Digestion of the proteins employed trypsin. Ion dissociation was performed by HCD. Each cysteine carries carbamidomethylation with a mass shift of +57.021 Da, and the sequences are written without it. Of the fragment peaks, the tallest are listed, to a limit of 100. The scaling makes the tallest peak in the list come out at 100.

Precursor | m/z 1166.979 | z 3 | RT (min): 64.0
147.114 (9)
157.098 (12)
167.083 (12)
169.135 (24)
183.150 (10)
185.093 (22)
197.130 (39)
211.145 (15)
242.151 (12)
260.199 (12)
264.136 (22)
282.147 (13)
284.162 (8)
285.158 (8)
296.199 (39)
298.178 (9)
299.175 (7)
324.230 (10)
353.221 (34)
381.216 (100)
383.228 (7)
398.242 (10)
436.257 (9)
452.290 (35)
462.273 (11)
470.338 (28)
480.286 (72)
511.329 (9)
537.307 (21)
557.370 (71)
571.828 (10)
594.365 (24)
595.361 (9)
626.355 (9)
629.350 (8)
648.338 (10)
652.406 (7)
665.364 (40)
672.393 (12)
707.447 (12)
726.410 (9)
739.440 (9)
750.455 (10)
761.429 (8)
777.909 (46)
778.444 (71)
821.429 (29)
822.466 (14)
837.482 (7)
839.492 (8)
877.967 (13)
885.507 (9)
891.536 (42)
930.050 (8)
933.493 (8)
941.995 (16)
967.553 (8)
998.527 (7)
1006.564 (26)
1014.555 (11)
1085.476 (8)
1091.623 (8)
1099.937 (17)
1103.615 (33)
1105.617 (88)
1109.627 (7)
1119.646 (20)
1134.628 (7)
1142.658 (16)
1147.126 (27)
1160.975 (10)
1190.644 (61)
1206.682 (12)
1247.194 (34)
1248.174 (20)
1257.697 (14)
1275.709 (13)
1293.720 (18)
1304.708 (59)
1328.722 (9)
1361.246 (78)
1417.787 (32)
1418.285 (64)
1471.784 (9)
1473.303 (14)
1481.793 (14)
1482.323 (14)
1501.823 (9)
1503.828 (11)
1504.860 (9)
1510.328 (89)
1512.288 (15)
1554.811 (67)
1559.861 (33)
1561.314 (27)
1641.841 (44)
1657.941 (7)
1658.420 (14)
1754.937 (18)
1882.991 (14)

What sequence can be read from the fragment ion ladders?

The 3+ precursor at m/z 1166.979 corresponds to a neutral mass of 3497.915 Da.

From a start of water plus a proton (19.018), the y ions read from the C-terminal end:
y1 147.114: +128.096 = K
y2 260.199: +113.085 = L/I
y4 470.338: +210.139 = possibly L/I + P (order not shown)
y5 557.370: +87.032 = S
y6 672.393: +115.023 = D
y8 885.507: +213.114 = possibly G + R, or N + V (order not shown)
y9 1014.555: +129.048 = E
y10 1142.658: +128.103 = K
y? 1328.722: +186.064 = possibly W, or A + D, or E + G (order not shown)
y? 1554.811: +226.089 = possibly E + P (order not shown)
y? 1641.841: +87.030 = S
y? 1754.937: +113.096 = L/I
y? 1882.991: +128.054 = Q
Remaining mass between the last y ion and MH+: 1615.93 = a gap, left open

The b-ion series, read from the N-terminus, with a start of 1.007 (one proton):
b2 185.093: +184.086 = possibly P + S (order not shown)
b3 282.147: +97.054 = P
b4 381.216: +99.069 = V
b5 480.286: +99.070 = V
b6 537.307: +57.021 = G
b7 665.364: +128.057 = Q
b8 778.444: +113.080 = L/I
b9 891.536: +113.092 = L/I
b10 1006.564: +115.028 = D
b11 1119.646: +113.082 = L/I
b12 1206.682: +87.036 = S
b13 1293.720: +87.038 = S

Joining the ladders at b 1293.720 and y 1882.991: 323.22 = a gap, left open

Together the steps give <gap 184.086>PVVGQLLDLSS<gap 323.22>QLS<gap 226.089><gap 186.064>KE<gap 213.114>DS<gap 210.139>LK, with each open stretch written as its mass. Mass does not tell L from I, so L stands for either.

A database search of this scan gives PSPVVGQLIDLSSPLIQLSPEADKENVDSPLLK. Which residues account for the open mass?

PS accounts for the 184.086 gap (calc. 184.085).
PLI accounts for the 323.22 gap (calc. 323.221).
PE accounts for the 226.089 gap (calc. 226.095).
AD accounts for the 186.064 gap (calc. 186.064).
NV accounts for the 213.114 gap (calc. 213.111).
PL accounts for the 210.139 gap (calc. 210.137).
Total: 3497.887 Da calculated, 3497.915 Da from the precursor.

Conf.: secure
Fragment annotation:
ion	m/z
y1	147.11
a2	157.10
b2-H2O	167.08
int(PV-CO)	169.14
int(PL-CO)	183.15
b2	185.09
int(PV)	197.13
int(PL)	211.15
int(QL)	242.15
y2	260.20
b3-H2O	264.14
b3	282.15
int(SPV)	284.16
int(VGQ)	285.16
int(PVV)	296.20
int(SPL)	298.18
int(GQL)	299.18
int(PLI)	324.23
a4	353.22
b4	381.22
int(VGQL)	398.24
a5	452.29
b5-H2O	462.27
y4	470.34
b5	480.29
b6	537.31
y5	557.37
y10(2+)	571.83
int(PVVGQL)	594.37
y11(2+)	629.35
b7-NH3	648.34
int(PLIQLS)	652.41
b7	665.36
y6	672.39
a8	750.46
b8-NH3	761.43
y14(2+)	777.91
b8	778.44
y15(2+)	821.43
y16(2+)	877.97
y8	885.51
b9	891.54
y17-NH3(2+)	933.49
y17(2+)	942.00
b10	1006.56
y9	1014.56
y20(2+)	1103.62
y31(3+)	1105.62
b11	1119.65
y32(3+)	1134.63
y10	1142.66
y21(2+)	1147.13
precursor-H2O(3+)	1160.98
y22(2+)	1190.64
b12	1206.68
y23(2+)	1247.19
b13-H2O	1275.71
b13	1293.72
y24(2+)	1304.71
y12	1328.72
y25(2+)	1361.25
y26(2+)	1417.79
y26(2+) M+1	1418.29
b28(2+)	1471.78
y27-NH3(2+)	1473.30
y28-NH3(2+)	1501.82
y28(2+)	1510.33
y14	1554.81
y29(2+)	1559.86
y15	1641.84
y31(2+)	1657.94
y16	1754.94
y17	1882.99